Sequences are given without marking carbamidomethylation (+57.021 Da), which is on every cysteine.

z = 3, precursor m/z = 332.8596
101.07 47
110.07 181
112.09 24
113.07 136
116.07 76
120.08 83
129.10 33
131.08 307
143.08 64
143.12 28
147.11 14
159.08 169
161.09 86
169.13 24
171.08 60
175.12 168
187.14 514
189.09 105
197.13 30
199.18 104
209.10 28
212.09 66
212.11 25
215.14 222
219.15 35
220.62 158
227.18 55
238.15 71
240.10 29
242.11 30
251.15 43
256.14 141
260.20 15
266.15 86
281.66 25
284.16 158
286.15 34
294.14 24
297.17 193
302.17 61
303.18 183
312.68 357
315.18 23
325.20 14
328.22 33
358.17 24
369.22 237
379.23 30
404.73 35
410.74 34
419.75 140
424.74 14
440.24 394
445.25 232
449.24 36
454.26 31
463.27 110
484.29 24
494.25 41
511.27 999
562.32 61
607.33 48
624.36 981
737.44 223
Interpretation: ASTLLAHQR (prob. 99%)
Molecular formula: C42H73N15O13
Monoisotopic mass: 995.5512 Da
Error: +5.8 ppm
Matched intensity: 81%
Cleavages seen: 8 of 8
Organism: Homo sapiens
Precursor neutral mass: 995.557 Da
Order taken from the database: none
Interpreted peaks: 101.07 [imm. Q], 110.07 [imm. H], 112.09 [imm. R-NH3], 131.08 [a2], 159.08 [b2], 161.09 [int ST-CO], 171.08 [int ST-H2O], 175.12 [y1], 187.14 [int TL-CO], 189.09 [int ST], 197.13 [int TL-H2O], 199.18 [int LL-CO], 209.10 [int AH], 215.14 [int TL], 220.62 [y3^2+], 227.18 [int LL], 242.11 [b3-H2O], 256.14 [y4^2+], 284.16 [int STL-H2O], 286.15 [y2-NH3], 302.17 [int STL], 303.18 [y2], 312.68 [y5^2+], 328.22 [int TLL], 369.22 [y6^2+], 410.74 [y7-H2O^2+], 419.75 [y7^2+], 440.24 [y3], 454.26 [y8-H2O^2+], 463.27 [y8^2+], 494.25 [y4-NH3], 511.27 [y4], 607.33 [y5-NH3], 624.36 [y5], 737.44 [y6]

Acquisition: Organism of origin: Homo sapiens. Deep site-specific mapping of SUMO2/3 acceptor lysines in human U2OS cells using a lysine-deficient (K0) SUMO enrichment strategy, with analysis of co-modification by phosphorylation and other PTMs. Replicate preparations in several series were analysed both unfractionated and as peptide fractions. The sample: strain: U2OS; material: cells; method: Q Exactive HF; fraction: F5. For digestion, trypsin was used. Method used for fragmentation: HCD.